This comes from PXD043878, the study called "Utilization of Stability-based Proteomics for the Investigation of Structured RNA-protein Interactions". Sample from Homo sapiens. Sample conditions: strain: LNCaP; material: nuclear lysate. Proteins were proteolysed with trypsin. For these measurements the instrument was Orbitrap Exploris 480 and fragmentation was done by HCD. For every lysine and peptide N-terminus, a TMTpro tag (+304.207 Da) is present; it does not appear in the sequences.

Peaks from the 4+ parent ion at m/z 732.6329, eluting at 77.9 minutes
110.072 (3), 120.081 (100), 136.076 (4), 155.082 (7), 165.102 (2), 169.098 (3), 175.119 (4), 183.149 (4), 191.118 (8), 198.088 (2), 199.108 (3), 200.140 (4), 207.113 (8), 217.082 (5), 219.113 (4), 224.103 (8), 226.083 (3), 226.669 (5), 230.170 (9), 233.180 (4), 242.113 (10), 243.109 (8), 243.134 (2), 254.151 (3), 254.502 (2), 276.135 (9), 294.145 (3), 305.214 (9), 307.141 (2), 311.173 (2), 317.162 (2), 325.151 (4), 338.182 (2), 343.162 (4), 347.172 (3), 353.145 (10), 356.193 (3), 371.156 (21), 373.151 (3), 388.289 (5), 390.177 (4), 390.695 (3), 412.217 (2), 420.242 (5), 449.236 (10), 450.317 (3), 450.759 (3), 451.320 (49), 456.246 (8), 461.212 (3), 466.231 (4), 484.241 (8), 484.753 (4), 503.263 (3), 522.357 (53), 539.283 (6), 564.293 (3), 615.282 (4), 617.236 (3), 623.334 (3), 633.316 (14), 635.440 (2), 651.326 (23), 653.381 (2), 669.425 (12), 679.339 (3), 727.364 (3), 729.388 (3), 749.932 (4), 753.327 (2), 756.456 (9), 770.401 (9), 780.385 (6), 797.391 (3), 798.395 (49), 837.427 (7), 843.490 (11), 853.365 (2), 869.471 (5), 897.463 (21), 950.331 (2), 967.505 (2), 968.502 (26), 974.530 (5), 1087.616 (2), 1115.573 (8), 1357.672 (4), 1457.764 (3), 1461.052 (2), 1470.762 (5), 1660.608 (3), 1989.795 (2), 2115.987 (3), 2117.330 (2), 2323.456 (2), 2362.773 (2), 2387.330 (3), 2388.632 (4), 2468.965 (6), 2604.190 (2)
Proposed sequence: DSGSFVAFQNIPGSELMSSFAK 99%
Theoretical neutral mass: 2926.5032 Da; Taxon: Homo sapiens; Order not shown by the fragments: S2-G3, Q9-N10, P12-E15
Ion assignments: 120.08 -> F immonium | 522.36 -> y2 | 451.32 -> y1 | 798.40 -> b5 | 968.50 -> b7 | 651.33 -> b4 | 371.16 -> int(PGSE) | 897.46 -> b6 | 633.32 -> b4-H2O | 669.43 -> y3 | 843.49 -> y5 | 242.11 -> int(PGS) | 756.46 -> y4 | 276.14 -> int(FQ) | 770.40 -> a5 | 305.21 -> whole tag | 484.24 -> int(PGSEL) | 224.10 -> int(PGS-H2O) | 191.12 -> int(AF-CO) | 1115.57 -> b8 | 243.11 -> int(QN) | 155.08 -> int(PG) | 780.39 -> b5-H2O | 420.24 -> b1 | 974.53 -> y6 | 217.08 -> int(SE) | 869.47 -> a6 | 1470.76 -> b11 | 219.11 -> int(AF) | 615.28 -> int(PGSELM) | 1357.67 -> b10 | 390.18 -> int(FQN) | 564.29 -> b3 | 356.19 -> int(QNI) | 729.39 -> y11^2+ | 1457.76 -> y11 | 347.17 -> int(AFQ) | 503.26 -> int(FQNI) | 623.33 -> a4 | 461.21 -> int(AFQN) | 243.13 -> int(EL) | 1087.62 -> y7